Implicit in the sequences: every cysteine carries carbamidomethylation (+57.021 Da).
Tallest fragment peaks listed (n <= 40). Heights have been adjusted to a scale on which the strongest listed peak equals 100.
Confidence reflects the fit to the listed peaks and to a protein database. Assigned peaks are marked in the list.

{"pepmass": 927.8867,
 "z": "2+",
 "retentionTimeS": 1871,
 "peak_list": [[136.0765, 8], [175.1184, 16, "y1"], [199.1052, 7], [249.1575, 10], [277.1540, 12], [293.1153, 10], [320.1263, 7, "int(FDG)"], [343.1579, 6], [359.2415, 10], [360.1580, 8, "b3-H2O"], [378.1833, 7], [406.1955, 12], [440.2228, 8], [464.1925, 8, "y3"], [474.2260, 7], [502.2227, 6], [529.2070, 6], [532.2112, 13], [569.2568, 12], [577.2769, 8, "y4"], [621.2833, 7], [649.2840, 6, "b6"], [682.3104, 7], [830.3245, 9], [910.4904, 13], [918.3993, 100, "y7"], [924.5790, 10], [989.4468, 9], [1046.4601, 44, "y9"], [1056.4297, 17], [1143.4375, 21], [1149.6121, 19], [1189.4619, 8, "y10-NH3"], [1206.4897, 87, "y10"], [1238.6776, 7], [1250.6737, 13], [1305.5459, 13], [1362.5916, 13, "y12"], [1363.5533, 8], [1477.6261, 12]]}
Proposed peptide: ETFDGVCGAPEDIECR, probability 0.99
Modifications: only the fixed ones
Precursor error: +1.5 ppm
Bond coverage: 7 of 15
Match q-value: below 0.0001
From protein: Mucin-2 (MUC2, Q02817)

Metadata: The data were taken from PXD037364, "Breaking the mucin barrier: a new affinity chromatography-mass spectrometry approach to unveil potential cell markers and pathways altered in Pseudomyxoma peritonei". Species in the dataset: Homo sapiens and Trypanosoma cruzi cruzi. The proteins were cleaved with trypsin. The spectra were recorded on TripleTOF 6600.